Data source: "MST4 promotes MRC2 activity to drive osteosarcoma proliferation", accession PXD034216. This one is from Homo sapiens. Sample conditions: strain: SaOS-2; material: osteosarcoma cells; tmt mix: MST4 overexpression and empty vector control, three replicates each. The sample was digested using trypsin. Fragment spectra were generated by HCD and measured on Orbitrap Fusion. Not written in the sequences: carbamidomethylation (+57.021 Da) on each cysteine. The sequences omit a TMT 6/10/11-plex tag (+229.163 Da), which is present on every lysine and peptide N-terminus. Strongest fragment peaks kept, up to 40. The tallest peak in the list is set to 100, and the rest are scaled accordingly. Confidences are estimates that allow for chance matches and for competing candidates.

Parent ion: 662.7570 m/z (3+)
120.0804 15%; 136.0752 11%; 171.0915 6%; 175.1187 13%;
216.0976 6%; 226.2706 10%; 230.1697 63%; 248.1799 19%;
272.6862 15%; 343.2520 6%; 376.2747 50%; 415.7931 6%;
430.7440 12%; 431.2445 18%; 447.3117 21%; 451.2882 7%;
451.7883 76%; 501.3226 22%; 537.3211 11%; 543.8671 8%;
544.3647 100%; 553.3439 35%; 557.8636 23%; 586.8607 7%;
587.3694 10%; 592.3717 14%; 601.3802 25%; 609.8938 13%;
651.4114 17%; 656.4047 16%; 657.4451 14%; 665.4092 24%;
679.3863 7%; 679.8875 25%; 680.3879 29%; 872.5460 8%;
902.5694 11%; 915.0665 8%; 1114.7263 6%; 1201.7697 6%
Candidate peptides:
1) LKSDVLSQLPAK: almost certain, 99%
Modifications: only the fixed ones | Molecular formula: C82[13C]12H163N18[15N]3O24 | Share of listed intensity explained: 63% | Bonds covered: 9 of 11 | Source protein: SWI/SNF-related matrix-associated actin-dependent regulator of chromatin subfamily A-like protein 1 (SMARCAL1, Q9NZC9) | Taxon: Homo sapiens | Precursor neutral mass: 1985.249 Da | Order taken from the database: K2-D4
Fragment matches:
216.10,SQ internal
230.17,tag ion
272.69,y3 2+
343.25,b1
376.27,y1
447.31,y2
451.79,b4 2+
501.32,b5 2+
544.36,y3
557.86,b6 2+
592.37,b7-H2O 2+
601.38,b7 2+
656.40,b8-H2O 2+
657.45,y4
665.41,b8 2+
872.55,y6
902.57,b4
1114.73,b6